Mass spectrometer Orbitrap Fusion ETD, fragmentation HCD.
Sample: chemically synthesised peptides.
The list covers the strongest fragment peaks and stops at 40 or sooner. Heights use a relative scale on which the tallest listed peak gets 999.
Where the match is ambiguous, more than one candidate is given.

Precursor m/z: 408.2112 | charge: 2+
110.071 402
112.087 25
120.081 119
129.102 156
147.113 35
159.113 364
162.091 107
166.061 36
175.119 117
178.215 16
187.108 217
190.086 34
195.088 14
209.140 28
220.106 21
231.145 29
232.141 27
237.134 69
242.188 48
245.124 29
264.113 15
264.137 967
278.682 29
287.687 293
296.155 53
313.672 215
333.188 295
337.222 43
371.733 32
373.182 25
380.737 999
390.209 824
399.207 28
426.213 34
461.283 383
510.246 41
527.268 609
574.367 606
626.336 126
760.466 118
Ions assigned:
m/z 175.12: y1 +R
m/z 333.19: y3 +AS
m/z 390.21: y4 +G
m/z 527.27: y5 +H
m/z 264.14: y5++
m/z 626.34: y6 +V
m/z 313.67: y6++
m/z 190.09: b1 +(ac)-F
m/z 426.21: b3 +VH
m/z 245.12: y2-NH3
m/z 373.18: y4-NH3
m/z 510.25: y5-NH3
m/z 162.09: a1
m/z 399.21: precursor-H2O++
m/z 195.09: internal HG
m/z 209.14: internal VH-CO
m/z 237.13: internal VH
m/z 110.07: immonium H
m/z 112.09: immonium R-NH3
m/z 120.08: immonium F
Possible sequences:
* (ac)-FVHGASR	85%
PTMs: acetylation on the N-terminus; Error: -0.9 ppm; Explained intensity: 54%; Bonds covered: 5 of 6; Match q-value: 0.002